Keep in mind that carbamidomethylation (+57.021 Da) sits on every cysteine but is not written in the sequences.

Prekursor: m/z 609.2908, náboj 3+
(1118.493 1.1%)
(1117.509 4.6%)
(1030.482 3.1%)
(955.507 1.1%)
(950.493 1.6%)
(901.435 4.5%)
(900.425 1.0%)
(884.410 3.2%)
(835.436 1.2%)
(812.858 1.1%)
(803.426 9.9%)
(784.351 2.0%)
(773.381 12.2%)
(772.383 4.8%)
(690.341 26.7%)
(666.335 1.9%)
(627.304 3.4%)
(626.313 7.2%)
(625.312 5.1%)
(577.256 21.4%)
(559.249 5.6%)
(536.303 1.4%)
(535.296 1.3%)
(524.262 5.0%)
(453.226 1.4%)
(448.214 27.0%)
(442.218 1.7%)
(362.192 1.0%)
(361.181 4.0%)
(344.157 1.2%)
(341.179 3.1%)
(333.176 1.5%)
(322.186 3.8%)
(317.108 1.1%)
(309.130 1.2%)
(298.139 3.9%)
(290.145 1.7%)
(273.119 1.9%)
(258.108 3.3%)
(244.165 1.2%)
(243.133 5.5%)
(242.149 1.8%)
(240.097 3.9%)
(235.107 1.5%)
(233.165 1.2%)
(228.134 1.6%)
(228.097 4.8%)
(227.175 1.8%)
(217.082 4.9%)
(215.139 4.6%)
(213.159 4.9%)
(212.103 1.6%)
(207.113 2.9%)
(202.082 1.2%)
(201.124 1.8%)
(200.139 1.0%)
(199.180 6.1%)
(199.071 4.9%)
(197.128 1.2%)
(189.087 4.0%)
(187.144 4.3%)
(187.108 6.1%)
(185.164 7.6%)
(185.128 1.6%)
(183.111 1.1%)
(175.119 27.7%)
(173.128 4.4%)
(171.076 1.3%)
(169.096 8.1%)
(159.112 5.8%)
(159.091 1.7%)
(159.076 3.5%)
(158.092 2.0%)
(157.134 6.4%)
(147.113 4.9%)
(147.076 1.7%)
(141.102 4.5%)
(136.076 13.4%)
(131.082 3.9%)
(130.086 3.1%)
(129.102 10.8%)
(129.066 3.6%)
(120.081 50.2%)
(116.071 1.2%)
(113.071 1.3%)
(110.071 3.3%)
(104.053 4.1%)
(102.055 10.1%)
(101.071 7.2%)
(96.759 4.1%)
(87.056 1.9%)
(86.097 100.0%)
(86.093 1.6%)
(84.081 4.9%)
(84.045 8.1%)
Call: ASSLNSNDSFILESADR [0.99]
Mods: none; Elemental formula: C75H120N22O31; Calculated mass: 1824.8490 Da; Error: +0.9 ppm; Explained intensity: 63%; Cleavages seen: 9 of 16; Precursor neutral mass: 1824.851 Da
Peaks accounted for:
86.10,imm(L/I)
120.08,imm(F)
175.12,y1
448.21,y4
690.34,y6
577.26,y5
102.06,imm(E)
803.43,y7
84.05,imm(E-H2O)
199.18,internal IL-CO
559.25,y5-H2O
243.13,internal LE
217.08,internal ES
199.07,internal ES-H2O
228.10,b3-H2O
215.14,internal LE-CO
173.13,internal SL-CO
189.09,internal ES-CO
361.18,y3
131.08,a2
159.08,b2
341.18,b4-H2O
207.11,internal SF-CO
158.09,y1-NH3
87.06,imm(N)
273.12,y2-NH3
227.18,internal IL
201.12,internal SL
290.15,y2
228.13,internal LN
950.49,y8
235.11,internal SF
202.08,internal NS
344.16,y3-NH3
317.11,internal SND
183.11,internal SL-H2O
200.14,internal LN-CO
Probable co-eluting peptide: VSEQFTAMFR/2 at m/z 608.29, with b2 187.11, y2 322.19, y3 453.23, y4 524.26, y5 625.31, y6 772.38

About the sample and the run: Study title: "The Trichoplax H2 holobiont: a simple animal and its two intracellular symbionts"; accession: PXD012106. Sample origin: Trichoplax sp. H2. Conditions of this sample: material: whole animals. The peptides come from proteins digested with trypsin. The instrument was Q Exactive, and the fragmentation method was HCD.